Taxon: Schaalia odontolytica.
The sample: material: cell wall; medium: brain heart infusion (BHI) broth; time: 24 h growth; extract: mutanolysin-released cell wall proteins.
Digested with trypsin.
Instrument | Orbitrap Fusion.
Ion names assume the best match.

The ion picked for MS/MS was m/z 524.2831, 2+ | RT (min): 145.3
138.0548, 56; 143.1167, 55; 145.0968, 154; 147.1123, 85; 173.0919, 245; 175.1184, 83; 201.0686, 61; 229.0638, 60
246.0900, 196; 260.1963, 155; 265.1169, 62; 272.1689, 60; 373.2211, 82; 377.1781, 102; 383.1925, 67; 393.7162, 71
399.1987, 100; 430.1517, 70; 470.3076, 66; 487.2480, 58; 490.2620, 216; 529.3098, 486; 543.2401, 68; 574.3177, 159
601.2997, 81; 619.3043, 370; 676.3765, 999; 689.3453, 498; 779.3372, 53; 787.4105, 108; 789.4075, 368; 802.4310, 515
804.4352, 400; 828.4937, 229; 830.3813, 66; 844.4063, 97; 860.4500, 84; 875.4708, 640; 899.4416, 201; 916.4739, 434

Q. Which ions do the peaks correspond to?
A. y1 = 175.1184, y2 = 272.1689, y3 = 373.2211, y5 = 529.3098, y6 = 676.3765, y7 = 804.4352, y8 = 875.4708, b2 = 173.0919, y7-NH3 = 787.4105, y7-H2O++ = 393.7162, a2 = 145.0968

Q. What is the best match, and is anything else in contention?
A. TAAQFGVTPR
Estimated probability: 99%
Other candidates: none in contention

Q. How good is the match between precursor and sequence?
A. Taking 524.2827 as the calculated m/z, the error equals +0.7 ppm.

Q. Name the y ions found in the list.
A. y1, y2, y3, y5, y6, y7 and y8.

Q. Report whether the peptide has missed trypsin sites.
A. Zero.